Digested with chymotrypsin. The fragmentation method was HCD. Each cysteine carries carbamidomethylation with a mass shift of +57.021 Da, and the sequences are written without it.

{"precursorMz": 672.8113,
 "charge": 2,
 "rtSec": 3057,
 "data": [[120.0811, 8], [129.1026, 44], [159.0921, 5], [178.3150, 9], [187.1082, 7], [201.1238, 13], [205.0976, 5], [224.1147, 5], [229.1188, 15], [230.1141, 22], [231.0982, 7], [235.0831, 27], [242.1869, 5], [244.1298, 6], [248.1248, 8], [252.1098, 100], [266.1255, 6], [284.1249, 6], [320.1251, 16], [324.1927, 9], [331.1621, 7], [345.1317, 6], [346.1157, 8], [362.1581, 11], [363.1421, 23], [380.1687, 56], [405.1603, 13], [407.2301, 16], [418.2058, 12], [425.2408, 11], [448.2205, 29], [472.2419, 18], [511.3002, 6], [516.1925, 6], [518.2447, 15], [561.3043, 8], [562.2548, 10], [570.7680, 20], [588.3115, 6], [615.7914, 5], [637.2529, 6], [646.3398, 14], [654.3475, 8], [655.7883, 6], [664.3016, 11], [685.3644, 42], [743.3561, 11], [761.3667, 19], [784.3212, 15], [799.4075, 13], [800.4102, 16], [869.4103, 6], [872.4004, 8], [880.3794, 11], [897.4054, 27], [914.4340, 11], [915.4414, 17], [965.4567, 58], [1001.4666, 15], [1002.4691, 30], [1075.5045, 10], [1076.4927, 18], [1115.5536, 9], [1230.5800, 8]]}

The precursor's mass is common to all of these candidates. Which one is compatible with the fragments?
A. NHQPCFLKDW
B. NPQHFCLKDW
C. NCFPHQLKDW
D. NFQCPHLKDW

Answer: A, NHQPCFLKDW. The b and y ion matches total 13 for A, 9 for B, 9 for C and 9 for D.

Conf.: 99%
Peak labels:
* 120.0811 = imm. F
* 159.0921 = imm. W
* 205.0976 = y1
* 224.1147 = a2
* 235.0831 = b2-NH3
* 242.1869 = int. LK
* 244.1298 = int. KD
* 252.1098 = b2
* 266.1255 = int. HQ
* 320.1251 = y2
* 362.1581 = b3-H2O
* 363.1421 = b3-NH3
* 380.1687 = b3
* 405.1603 = int. PCF
* 448.2205 = y3
* 518.2447 = int. PCFL
* 561.3043 = y4
* 562.2548 = b9-NH3²⁺
* 570.7680 = b9²⁺
* 615.7914 = y9²⁺
* 637.2529 = b5
* 646.3398 = int. PCFLK
* 664.3016 = prec-NH3²⁺
* 761.3667 = int. PCFLKD
* 784.3212 = b6
* 869.4103 = a7
* 880.3794 = b7-NH3
* 897.4054 = b7
* 965.4567 = y7
* 1075.5045 = y8-H2O
* 1076.4927 = y8-NH3
* 1230.5800 = y9